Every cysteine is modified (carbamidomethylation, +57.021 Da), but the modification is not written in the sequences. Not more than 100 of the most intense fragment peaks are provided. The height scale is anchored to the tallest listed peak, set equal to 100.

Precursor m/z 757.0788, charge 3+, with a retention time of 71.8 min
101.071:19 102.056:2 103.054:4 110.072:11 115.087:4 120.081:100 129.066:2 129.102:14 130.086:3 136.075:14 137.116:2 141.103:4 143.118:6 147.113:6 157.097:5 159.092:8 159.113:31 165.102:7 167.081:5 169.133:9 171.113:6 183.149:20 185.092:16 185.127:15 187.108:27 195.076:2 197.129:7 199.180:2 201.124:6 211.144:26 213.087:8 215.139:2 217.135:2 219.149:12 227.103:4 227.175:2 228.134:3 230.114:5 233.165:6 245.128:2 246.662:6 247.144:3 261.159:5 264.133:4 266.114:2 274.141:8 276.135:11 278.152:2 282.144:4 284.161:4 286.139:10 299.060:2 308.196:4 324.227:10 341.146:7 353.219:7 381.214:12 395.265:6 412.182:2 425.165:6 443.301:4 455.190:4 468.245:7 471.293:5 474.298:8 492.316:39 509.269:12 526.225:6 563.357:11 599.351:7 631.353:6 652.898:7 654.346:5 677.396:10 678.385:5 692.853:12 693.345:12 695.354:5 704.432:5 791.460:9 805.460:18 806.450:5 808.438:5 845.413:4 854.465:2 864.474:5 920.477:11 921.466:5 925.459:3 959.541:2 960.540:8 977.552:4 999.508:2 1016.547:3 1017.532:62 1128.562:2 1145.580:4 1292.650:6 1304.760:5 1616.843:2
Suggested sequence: SVSPSPVPLLFQPDQNAPPIR(+10.01)
Confidence in the match: 0.99
Error: +0.2 ppm; Matched intensity: 68%; Backbone bonds with an ion: 14 of 20; Precursor neutral mass: 2268.215 Da; Residues whose order the peaks leave open: S1-V2, P4-V7, P8-L9, P19-I20
Ions assigned: 185.127 y1, 395.265 y3, 492.316 y4, 246.662 y4(2+), 563.357 y5, 677.396 y6, 805.460 y7, 920.477 y8, 1017.532 y9, 509.269 y9(2+), 1145.580 y10, 1292.650 y11, 808.438 y14(2+), 187.108 b2, 274.141 b3, 654.346 b7, 864.474 b9, 977.552 b10, 999.508 y9-H2O, 1128.562 y10-NH3, 959.541 b10-H2O, 159.113 a2, 157.097 int(SP-CO), 167.081 int(SP-H2O), 169.133 int(PV-CO), 183.149 int(PL-CO), 185.092 int(SP), 197.129 int(PV), 199.180 int(LL-CO), 211.144 int(PL), 213.087 int(PD), 227.175 int(LL), 233.165 int(LF-CO), 261.159 int(LF), 264.133 int(PSP-H2O), 276.135 int(FQ), 282.144 int(PSP), 284.161 int(VSP), 308.196 int(PPI), 324.227 int(PLL), 341.146 int(QPD), 381.214 int(PSPV), 455.190 int(PDQN), 471.293 int(PLLF), 526.225 int(PDQNA), 599.351 int(PLLFQ), 101.071 Imm-Q, 120.081 Imm-F

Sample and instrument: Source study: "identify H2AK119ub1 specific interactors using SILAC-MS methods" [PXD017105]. The sample was sourced from Homo sapiens. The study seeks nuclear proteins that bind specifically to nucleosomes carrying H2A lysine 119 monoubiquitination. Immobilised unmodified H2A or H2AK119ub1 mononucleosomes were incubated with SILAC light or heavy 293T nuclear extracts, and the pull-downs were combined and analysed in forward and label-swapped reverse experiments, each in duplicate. Digestion protease: trypsin. Instrument = Q Exactive; fragmentation = HCD.